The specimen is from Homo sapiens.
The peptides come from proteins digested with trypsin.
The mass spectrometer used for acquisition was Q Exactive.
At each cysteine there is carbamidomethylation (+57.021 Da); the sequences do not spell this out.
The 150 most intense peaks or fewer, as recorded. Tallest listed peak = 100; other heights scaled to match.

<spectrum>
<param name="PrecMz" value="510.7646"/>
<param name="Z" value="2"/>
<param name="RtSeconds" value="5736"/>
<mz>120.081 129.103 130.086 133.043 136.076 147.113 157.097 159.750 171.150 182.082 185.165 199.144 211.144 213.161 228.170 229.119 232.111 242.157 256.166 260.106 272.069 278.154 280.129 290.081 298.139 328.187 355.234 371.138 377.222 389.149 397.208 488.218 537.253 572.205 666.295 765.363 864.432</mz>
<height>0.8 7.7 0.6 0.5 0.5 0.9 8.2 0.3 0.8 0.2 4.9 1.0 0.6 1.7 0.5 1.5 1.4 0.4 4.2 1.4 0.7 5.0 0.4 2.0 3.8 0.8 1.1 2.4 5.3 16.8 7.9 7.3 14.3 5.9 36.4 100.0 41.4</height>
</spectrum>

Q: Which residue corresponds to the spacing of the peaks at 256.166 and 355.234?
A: Subtraction gives 99.068, which matches the residue mass of valine (V) (99.068).

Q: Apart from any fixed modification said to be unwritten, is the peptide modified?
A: Yes; carbamylation on the N-terminus.

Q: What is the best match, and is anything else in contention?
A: [Carbamyl]-LVVECVMK (confidence 85%) / something unlisted (confidence 15%)

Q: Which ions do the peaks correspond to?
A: 129.103 = a1, 130.086 = y1-NH3, 133.043 = immonium C(cam), 147.113 = y1, 157.097 = b1, 171.150 = int(VV-CO), 199.144 = int(VV), 228.170 = a2, 229.119 = int(VE), 232.111 = int(CV-CO), 256.166 = b2, 260.106 = int(CV), 272.069 = int(EC-H2O), 278.154 = y2, 290.081 = int(EC), 328.187 = int(VVE), 355.234 = b3, 371.138 = int(VEC-H2O), 377.222 = y3, 389.149 = int(VEC), 488.218 = int(VVEC), 537.253 = y4, 666.295 = y5, 765.363 = y6, 864.432 = y7

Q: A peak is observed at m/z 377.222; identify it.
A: For m/z 377.222, the assignment is y3: the last 3 residues (VMK), charge 1+.

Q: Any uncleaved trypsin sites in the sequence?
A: None were missed.

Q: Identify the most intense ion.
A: Assignment for m/z 765.363: y6, i.e. the last 6 residues (VECVMK), charge 1+.

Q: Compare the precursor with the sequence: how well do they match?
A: Since the calculated m/z is 510.7645, the error works out to +0.3 ppm.